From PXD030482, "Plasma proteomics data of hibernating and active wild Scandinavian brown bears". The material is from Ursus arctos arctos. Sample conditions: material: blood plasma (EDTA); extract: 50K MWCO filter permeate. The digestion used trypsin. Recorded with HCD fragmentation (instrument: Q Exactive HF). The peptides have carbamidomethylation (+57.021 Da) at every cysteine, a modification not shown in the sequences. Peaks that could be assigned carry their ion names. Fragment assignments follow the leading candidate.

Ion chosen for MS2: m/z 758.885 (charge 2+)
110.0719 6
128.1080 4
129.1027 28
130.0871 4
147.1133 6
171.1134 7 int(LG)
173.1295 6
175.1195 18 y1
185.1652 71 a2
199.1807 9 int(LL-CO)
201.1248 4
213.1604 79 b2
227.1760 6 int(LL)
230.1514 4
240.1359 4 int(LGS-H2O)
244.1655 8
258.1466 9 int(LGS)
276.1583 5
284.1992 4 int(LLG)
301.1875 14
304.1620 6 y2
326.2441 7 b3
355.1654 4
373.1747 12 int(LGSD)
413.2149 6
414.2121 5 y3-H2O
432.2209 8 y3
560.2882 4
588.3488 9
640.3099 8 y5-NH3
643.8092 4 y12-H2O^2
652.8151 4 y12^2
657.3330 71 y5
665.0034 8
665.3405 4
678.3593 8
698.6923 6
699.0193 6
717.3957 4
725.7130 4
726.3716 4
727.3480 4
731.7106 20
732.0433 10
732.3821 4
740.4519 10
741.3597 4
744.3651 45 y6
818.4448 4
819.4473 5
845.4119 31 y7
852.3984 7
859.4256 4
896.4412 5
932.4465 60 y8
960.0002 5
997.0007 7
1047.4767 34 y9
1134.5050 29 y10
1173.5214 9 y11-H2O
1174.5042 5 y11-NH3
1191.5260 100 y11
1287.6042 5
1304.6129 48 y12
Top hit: VLLGSDSTSPQQER
P(correct): 0.99
Modified residues: none | Share of listed intensity explained: 74% | Cleavages seen: 11 of 13 | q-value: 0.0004 | Neutral mass: 1515.755 Da | Order not fixed by the main ion series: V1-L2, P10-Q11